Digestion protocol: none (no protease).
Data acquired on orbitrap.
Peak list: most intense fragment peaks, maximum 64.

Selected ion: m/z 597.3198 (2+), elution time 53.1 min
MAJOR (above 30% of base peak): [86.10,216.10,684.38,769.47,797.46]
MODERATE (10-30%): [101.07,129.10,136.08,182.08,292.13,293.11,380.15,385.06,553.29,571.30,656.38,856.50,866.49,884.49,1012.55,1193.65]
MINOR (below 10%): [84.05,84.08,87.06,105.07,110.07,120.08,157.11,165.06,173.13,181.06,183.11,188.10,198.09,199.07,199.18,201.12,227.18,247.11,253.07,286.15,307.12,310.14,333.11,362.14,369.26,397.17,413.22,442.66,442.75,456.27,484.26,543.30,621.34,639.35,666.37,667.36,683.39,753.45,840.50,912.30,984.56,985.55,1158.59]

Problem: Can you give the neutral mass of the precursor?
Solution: First m/z − 1.00728, then × 2: 1192.625 Da.

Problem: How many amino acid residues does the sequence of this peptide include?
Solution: Residue count: 10.

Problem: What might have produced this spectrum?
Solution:
1. RQQASILSQY	near certain, 99%

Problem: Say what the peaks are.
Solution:
| m/z | ion |
|---|---|
| 182.08 | y1 |
| 310.14 | y2 |
| 397.17 | y3 |
| 413.22 | b3 |
| 484.26 | b4 |
| 571.30 | b5 |
| 286.15 | b5(2+) |
| 684.38 | b6 |
| 797.46 | b7 |
| 884.49 | b8 |
| 442.75 | b8(2+) |
| 1012.55 | b9 |
| 292.13 | y2-18 |
| 293.11 | y2-17 |
| 380.15 | y3-17 |
| 553.29 | b5-18 |
| 666.37 | b6-18 |
| 667.36 | b6-17 |
| 866.49 | b8-18 |
| 456.27 | a4 |
| 543.30 | a5 |
| 656.38 | a6 |
| 769.47 | a7 |
| 856.50 | a8 |
| 984.56 | a9 |
| 173.13 | int. SI-28 |
| 183.11 | int. SI-18 |
| 188.10 | int. SQ-28 |
| 198.09 | int. SQ-18 |
| 199.18 | int. IL-28 |
| 201.12 | int. SI |
| 216.10 | int. SQ |
| 227.18 | int. IL |
| 84.05 | imm(Q-17) |
| 86.10 | imm(L/I) |
| 101.07 | imm(Q) |
| 136.08 | imm(Y) |